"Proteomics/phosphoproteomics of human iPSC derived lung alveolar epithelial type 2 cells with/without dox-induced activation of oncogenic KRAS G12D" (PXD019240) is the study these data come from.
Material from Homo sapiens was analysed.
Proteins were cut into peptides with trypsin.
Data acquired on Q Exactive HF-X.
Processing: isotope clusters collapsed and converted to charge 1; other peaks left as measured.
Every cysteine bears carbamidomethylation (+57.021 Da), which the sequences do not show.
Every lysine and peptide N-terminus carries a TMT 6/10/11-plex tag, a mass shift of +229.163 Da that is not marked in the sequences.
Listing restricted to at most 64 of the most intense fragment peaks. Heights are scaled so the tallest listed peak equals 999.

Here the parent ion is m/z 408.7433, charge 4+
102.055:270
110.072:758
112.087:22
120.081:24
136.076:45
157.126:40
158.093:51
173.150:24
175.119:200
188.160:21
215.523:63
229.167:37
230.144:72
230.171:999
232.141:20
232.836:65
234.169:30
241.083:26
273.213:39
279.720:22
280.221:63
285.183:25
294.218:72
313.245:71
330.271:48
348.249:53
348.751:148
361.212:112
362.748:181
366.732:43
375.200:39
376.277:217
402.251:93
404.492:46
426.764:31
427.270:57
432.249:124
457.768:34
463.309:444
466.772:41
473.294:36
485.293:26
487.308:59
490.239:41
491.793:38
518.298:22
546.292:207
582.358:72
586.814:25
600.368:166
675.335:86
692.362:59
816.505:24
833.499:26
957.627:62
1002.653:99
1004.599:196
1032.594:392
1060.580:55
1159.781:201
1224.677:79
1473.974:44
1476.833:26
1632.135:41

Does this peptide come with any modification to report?
No.

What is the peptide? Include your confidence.
MANEKHSK - 99%

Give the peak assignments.
376.277 = y1+ | 463.309 = y2+ | 600.368 = y3+ | 957.627 = y4+ | 361.212 = b1+ | 432.249 = b2+ | 546.292 = b3+ | 675.335 = b4+ | 1032.594 = b5+ | 582.358 = y3-H2O+ | 518.298 = a3+ | 1004.599 = a5+ | 102.055 = imm(E) | 110.072 = imm(H) | 230.171 = whole tag